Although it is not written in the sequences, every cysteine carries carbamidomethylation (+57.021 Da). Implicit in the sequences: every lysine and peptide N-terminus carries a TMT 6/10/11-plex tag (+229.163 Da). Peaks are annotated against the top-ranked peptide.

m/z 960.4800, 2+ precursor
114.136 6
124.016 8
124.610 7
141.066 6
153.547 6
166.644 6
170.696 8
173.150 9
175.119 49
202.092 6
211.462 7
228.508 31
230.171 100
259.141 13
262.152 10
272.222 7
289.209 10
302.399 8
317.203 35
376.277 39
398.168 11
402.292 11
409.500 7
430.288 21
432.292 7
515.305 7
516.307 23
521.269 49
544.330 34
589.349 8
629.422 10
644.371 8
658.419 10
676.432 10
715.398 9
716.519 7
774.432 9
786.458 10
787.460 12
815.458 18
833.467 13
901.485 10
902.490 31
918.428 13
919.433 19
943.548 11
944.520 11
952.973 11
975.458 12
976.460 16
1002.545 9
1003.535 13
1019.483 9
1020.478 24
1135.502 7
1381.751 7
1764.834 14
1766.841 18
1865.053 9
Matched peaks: {"y1 +R": 175.119, "y5": 521.269, "y9": 918.428, "y10 +T": 1019.483, "b1 +S": 317.203, "b2 +L": 430.288, "b3 +N": 544.330, "b5 +LE": 786.458, "b6 +D": 901.485, "y2-NH3": 259.141, "a1": 289.209, "a2": 402.292, "PAND internal": 398.168, "intact tag": 230.171}
Top hit: SLNLEDTPANDSSATR (confidence 99%)
Formula: C75[13C]4H131N22[15N]O32
Monoisotopic mass: 1918.9435 Da
Error: +1.0 ppm
Matched intensity: 41%
Cleavages seen: 8 of 15
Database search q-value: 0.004
From protein: DNA-directed RNA polymerases I, II, and III subunit RPABC3 (RPB8, P20436)
Residues: 62-77
Taxon: Saccharomyces cerevisiae
Precursor neutral mass: 1918.945 Da
Peptide ends: one end was not made by the enzyme

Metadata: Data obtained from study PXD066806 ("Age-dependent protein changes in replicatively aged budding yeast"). The biological source of the sample is Saccharomyces cerevisiae. Conditions of this sample: strain: BY4743 (diploid); material: isolated nuclei. The proteins had been digested by trypsin. The spectra were recorded on Q Exactive.